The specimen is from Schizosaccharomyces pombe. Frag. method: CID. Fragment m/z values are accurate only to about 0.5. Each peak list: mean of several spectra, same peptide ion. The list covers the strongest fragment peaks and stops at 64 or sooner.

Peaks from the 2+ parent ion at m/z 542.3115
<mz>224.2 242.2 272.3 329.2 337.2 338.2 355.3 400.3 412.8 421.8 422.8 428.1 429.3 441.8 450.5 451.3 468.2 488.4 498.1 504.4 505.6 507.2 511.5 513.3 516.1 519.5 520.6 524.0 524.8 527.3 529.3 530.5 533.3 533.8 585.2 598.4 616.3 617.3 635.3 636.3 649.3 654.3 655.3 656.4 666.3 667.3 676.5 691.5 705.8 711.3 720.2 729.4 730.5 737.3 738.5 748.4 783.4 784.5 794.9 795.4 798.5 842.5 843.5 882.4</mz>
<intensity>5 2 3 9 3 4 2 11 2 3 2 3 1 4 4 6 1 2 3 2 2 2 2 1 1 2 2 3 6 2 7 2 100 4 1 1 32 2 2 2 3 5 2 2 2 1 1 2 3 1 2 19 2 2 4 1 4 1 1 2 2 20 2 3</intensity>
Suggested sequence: QIILSEAGPR (prob. 99%)
Elemental formula: C47H82N14O15
Monoisotopic mass: 1082.6084 Da
Bonds covered: 7 of 9
Taxon: Schizosaccharomyces pombe
Stretches of unproven order: Q1-I2, P9-R10
Ions assigned: 272.3 -> y_2 +PR | 329.2 -> y_3 +G | 400.3 -> y_4 +A | 529.3 -> y_5 +E | 616.3 -> y_6 +S | 729.4 -> y_7 +L | 842.5 -> y_8 +I | 421.8 -> y_8(2+) | 224.2 -> b_2-H2O | 337.2 -> b_3-H2O | 338.2 -> b_3-NH3 | 451.3 -> b_4-NH3 | 738.5 -> b_7-NH3 | 533.3 -> precursor-H2O(2+) | 617.3 -> y_6+i | 730.5 -> y_7+i | 843.5 -> y_8+i